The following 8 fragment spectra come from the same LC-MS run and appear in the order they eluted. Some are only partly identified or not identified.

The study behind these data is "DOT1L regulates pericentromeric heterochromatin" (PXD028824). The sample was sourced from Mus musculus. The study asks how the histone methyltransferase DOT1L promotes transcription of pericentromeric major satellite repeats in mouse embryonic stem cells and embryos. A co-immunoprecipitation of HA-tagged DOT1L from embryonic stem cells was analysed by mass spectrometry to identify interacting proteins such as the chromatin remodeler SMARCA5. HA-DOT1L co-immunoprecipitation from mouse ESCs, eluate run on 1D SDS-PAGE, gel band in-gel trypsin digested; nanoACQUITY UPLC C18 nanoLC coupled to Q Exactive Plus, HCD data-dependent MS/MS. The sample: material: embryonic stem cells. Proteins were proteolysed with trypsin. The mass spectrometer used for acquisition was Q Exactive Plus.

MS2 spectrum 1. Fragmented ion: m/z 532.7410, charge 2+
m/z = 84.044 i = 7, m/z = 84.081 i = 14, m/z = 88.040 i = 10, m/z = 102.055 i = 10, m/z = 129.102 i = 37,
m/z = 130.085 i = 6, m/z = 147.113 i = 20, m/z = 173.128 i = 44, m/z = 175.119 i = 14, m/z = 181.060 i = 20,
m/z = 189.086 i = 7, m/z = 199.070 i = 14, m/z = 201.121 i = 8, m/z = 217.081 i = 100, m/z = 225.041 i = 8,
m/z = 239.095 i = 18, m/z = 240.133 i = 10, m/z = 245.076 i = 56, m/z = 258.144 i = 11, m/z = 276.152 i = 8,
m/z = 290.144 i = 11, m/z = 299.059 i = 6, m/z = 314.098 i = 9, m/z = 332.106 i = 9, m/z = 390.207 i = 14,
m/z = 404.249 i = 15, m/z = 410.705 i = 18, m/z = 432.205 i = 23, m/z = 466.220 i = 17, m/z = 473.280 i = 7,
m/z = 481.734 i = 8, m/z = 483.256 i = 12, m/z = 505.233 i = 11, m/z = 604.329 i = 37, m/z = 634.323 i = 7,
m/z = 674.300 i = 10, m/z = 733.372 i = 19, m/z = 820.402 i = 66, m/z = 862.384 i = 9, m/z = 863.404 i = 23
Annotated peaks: {"y1+": 147.11, "y2+": 276.15, "y3+": 404.25, "y5+": 604.33, "y6+": 733.37, "y7+": 820.40, "y7++": 410.71, "b2+": 245.08, "b3+": 332.11, "y1-H2O+": 129.10, "y1-NH3+": 130.09, "y2-H2O+": 258.14, "y8-H2O++": 466.22, "b3-H2O+": 314.10, "a1+": 88.04, "a2+": 217.08, "immonium E-H2O": 84.04, "immonium K-NH3": 84.08, "immonium E": 102.06}
Best match: DESEAEKEK
Assignment confidence: 0.99
Elemental formula: C42H69N11O21
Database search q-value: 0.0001

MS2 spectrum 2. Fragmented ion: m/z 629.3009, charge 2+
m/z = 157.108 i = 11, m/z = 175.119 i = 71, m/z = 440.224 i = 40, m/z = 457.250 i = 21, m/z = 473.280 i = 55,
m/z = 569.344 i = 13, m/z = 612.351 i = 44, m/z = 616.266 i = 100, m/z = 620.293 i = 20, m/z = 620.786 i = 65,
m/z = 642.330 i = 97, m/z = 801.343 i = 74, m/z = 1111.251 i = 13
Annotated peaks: {"y1+": 175.12, "y4+": 457.25, "y6+": 642.33, "b5+": 616.27, "b7+": 801.34, "y1-H2O+": 157.11, "y4-NH3+": 440.22, "precursor-H2O++": 620.29, "precursor-NH3++": 620.79}
Best match: RTENDGQPGQR
Assignment confidence: 0.90
Elemental formula: C48H80N20O20
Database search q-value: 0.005

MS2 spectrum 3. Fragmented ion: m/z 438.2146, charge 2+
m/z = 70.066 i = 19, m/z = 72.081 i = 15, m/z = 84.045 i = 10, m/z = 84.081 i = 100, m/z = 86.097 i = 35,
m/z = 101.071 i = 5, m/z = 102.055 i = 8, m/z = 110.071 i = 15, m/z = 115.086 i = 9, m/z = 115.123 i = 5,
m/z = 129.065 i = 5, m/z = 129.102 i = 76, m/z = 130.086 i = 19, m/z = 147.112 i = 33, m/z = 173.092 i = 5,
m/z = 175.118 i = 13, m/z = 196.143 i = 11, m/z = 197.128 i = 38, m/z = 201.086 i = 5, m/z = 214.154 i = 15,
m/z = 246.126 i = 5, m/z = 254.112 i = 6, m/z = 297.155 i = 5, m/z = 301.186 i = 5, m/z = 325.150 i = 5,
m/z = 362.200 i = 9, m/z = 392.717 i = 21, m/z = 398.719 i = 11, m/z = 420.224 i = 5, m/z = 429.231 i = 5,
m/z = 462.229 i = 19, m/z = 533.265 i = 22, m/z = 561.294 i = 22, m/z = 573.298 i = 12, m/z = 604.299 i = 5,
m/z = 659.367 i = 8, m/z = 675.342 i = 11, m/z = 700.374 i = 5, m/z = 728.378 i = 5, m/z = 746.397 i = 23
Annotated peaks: {"y1+": 175.12, "y4+": 462.23, "y5+": 533.27, "y6+": 604.30, "y7+": 675.34, "b2+": 201.09, "b3-H2O+": 254.11, "b4-H2O+": 325.15, "a1+": 102.06, "a2+": 173.09, "immonium E-H2O": 84.05}
Best match: EAAAAASER
Assignment confidence: 0.99
Elemental formula: C34H58N12O15
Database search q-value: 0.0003

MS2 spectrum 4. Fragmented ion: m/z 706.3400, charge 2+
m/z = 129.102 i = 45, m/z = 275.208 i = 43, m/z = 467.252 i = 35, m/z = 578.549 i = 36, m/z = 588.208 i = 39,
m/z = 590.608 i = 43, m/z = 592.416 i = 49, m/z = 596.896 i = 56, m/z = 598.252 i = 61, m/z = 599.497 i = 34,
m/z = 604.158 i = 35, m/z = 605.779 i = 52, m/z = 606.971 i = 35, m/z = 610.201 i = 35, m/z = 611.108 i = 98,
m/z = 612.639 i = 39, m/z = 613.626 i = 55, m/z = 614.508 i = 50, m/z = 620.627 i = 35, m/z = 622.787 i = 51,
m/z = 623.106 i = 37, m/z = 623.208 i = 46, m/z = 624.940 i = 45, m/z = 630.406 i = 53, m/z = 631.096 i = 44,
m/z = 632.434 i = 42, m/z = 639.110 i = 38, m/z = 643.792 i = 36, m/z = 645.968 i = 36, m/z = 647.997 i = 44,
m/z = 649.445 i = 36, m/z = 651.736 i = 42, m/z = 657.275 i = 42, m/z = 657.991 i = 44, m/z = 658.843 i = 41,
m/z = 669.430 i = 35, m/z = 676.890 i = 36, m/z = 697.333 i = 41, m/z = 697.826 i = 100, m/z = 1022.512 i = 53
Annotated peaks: {"y2+": 275.21, "y8+": 1022.51, "y1-H2O+": 129.10, "precursor-H2O++": 697.33, "precursor-NH3++": 697.83}
Best match: QSSSPYEDKDKK
Assignment confidence: 0.60

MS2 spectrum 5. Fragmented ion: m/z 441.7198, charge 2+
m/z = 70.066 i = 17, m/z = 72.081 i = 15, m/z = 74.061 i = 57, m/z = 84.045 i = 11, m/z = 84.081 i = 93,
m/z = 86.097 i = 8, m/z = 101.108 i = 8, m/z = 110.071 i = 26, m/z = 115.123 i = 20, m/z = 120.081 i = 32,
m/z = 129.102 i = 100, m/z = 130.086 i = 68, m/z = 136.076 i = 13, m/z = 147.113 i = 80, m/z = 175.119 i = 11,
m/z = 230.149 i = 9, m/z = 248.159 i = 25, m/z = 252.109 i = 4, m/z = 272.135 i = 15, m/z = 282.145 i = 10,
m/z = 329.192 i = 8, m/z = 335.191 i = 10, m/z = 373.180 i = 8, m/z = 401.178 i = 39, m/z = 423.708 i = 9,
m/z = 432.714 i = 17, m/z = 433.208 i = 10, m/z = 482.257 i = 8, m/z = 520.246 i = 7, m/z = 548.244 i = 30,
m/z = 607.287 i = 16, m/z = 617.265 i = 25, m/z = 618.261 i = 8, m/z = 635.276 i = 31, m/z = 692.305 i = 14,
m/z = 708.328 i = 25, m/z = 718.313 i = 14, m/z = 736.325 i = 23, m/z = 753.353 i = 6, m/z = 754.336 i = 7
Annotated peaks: {"y1+": 147.11, "y2+": 248.16, "y3+": 335.19, "y4+": 482.26, "b2+": 272.14, "b3+": 401.18, "b4+": 548.24, "b5+": 635.28, "b6+": 736.33, "y1-H2O+": 129.10, "y1-NH3+": 130.09, "y2-H2O+": 230.15, "y6-H2O+": 708.33, "b5-H2O+": 617.27, "b6-H2O+": 718.31, "a3+": 373.18, "a4+": 520.25, "precursor-H2O++": 432.71, "precursor-NH3++": 433.21, "immonium T": 74.06, "immonium E-H2O": 84.05, "immonium K-NH3": 84.08, "immonium K": 101.11, "immonium F": 120.08}
Best match: RDEFSTK
Assignment confidence: 0.99
Elemental formula: C37H59N11O14
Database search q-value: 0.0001

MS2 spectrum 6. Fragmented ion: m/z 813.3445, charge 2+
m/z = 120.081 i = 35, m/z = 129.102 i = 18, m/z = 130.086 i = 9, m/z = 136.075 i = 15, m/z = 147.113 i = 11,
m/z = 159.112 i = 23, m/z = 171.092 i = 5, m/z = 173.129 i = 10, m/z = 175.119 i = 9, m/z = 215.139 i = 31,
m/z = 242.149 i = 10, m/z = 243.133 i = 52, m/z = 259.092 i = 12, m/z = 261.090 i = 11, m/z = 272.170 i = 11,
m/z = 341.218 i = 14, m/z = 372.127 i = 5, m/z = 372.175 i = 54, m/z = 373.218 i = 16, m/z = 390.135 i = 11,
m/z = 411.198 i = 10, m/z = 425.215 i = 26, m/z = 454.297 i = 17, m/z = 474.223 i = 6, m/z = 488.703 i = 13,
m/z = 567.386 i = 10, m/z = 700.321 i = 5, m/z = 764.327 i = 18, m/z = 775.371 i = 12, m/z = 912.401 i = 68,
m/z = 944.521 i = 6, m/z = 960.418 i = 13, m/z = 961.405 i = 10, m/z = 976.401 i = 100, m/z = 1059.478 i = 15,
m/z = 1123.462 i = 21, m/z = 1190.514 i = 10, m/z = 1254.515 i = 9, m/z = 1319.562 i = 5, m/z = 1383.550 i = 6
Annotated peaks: {"y1+": 175.12, "y2+": 272.17, "y3+": 373.22, "y6+": 764.33, "y8+": 976.40, "y8++": 488.70, "y9+": 1123.46, "y10+": 1254.52, "y11+": 1383.55, "b2+": 243.13, "b3+": 372.18, "y6-CH4SO+": 700.32, "y8-CH4SO+": 912.40, "y10-CH4SO+": 1190.51, "a2+": 215.14, "internal EE": 259.09, "internal EM": 261.09, "internal EEM": 390.14, "immonium F": 120.08}
Best match: LEEMFPDEM(+15.99)DTPR
Assignment confidence: 0.99
Elemental formula: C68H104N16O26S2
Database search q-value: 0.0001

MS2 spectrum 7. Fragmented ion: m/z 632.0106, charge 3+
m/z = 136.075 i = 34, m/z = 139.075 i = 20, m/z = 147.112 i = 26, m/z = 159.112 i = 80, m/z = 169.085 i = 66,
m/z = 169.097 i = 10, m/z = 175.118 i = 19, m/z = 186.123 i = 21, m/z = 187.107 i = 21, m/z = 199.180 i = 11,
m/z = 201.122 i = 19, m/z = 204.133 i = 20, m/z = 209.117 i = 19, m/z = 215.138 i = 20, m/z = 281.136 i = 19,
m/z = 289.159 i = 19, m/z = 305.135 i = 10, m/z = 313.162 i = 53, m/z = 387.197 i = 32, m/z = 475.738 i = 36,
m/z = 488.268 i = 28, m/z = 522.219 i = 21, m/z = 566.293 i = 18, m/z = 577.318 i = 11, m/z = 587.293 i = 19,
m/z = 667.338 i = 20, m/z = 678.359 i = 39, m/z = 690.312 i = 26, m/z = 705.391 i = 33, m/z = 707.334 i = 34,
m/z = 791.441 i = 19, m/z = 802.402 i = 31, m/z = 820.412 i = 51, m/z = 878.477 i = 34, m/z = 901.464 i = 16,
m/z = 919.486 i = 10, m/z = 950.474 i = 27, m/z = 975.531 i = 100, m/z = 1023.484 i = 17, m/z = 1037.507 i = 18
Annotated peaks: {"y1+": 147.11, "y5+": 577.32, "y5++": 289.16, "y6+": 678.36, "y7+": 791.44, "y8+": 878.48, "y9+": 975.53, "y9++": 488.27, "b7+": 707.33, "b8+": 820.41, "b9+": 919.49, "b5-NH3+": 522.22, "b7-NH3+": 690.31, "b8-H2O+": 802.40, "b9-H2O+": 901.46, "internal PA": 169.10, "internal SL": 201.12, "internal LT": 215.14}
Best match: QPEPSPALVPSLTVTTEK
Assignment confidence: 0.90
Elemental formula: C84H140N20O29
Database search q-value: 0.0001

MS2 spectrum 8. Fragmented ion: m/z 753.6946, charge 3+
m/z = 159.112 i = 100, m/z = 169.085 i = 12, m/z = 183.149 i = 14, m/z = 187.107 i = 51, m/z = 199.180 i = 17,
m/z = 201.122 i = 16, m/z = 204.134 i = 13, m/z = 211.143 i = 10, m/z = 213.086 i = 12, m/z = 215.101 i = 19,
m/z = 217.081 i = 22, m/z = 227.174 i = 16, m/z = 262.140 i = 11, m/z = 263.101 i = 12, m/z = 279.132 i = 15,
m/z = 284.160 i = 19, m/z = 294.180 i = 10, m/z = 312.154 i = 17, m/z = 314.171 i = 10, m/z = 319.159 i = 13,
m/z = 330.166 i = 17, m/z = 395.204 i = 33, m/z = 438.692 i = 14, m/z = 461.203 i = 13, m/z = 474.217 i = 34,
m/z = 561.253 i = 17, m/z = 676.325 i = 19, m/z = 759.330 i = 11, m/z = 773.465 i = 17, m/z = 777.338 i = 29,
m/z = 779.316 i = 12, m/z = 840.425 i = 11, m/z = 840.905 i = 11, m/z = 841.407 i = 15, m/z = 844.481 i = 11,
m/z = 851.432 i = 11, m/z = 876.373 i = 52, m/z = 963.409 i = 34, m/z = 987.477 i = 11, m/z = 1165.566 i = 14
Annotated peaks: {"y2+": 262.14, "y4+": 474.22, "y5+": 561.25, "y7+": 779.32, "y8+": 876.37, "y8++": 438.69, "y9+": 963.41, "b3+": 330.17, "b2-H2O+": 213.09, "b3-H2O+": 312.15, "b12-H2O+": 1165.57}
Best match: ETVVSGPLGVEDISPSMSPDDK
Assignment confidence: 0.90
Elemental formula: C95H155N23O38S
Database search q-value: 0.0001